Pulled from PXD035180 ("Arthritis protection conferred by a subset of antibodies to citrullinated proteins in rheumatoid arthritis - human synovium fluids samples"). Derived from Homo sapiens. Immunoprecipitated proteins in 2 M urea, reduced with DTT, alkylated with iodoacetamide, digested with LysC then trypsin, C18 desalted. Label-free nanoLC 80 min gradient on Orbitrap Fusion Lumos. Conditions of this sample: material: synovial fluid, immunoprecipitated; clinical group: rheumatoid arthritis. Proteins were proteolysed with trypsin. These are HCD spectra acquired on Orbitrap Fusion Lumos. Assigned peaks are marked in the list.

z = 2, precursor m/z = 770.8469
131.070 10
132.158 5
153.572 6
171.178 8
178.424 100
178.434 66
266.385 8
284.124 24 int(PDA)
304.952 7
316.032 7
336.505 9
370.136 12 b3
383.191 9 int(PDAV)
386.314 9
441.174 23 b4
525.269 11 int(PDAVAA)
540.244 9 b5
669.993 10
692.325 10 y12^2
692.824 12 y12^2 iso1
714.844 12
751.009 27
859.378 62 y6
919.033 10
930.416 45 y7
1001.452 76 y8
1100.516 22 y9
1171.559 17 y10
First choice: [+43.0058]-NPDAVAAPYC[+57.0215]YTR [90%]
Mods: carbamylation on the N-terminus and carbamidomethylation on C10
Formula: C66H97N19O22S
Calculated monoisotopic mass: 1539.6776 Da
Precursor mass error: +1.1 ppm
Bonds covered: 6 of 12
Protein match: Apolipoprotein(a) (LPA, P08519)